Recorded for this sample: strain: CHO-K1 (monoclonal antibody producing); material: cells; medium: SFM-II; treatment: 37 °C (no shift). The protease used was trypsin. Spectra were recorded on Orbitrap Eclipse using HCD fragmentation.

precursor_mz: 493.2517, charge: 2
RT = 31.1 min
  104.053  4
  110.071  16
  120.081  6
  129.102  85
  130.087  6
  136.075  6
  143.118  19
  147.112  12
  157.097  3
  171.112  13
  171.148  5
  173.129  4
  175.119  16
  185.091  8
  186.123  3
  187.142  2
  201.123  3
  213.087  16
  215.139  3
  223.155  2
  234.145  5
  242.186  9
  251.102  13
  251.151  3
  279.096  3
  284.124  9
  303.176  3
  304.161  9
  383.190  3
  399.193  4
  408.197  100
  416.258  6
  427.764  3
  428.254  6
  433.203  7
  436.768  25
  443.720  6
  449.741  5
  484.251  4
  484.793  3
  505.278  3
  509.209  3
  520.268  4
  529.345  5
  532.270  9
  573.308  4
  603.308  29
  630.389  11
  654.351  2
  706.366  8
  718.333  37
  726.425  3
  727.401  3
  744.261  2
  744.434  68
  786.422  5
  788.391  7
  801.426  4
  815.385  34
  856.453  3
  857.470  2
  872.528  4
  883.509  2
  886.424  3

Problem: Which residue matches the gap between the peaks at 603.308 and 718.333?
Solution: Between the peaks lies a gap of 115.025, matching aspartate (D), for which the residue mass is 115.027.

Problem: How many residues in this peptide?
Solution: It contains 9 residues.

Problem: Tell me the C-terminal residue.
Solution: It is arginine (R).

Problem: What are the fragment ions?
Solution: 408.197 is y(7)(2+), 718.333 is y(6), 815.385 is y(7), 603.308 is y(5), 143.118 is a(2), 213.087 is int PD, 175.119 is y(1), 171.112 is b(2), 532.270 is y(4), 284.124 is int APD, 304.161 is y(2), 185.091 is int PD-28, 433.203 is y(3), 443.720 is y(8)(2+), 399.193 is y(7)-18(2+), 886.424 is y(8), 383.190 is b(4)

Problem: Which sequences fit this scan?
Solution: VAPDAVEER
Conf.: 99%

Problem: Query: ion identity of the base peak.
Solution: The peak at m/z 408.197 belongs to y(7)(2+), i.e. the last 7 residues (PDAVEER), charge 2+.

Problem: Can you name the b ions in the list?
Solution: b2 and b4.

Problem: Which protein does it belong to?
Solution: NOP9 nucleolar protein (Nop9, A0A8C2MLV3), residues 75 to 83; it is shared, with other genes numbering 1.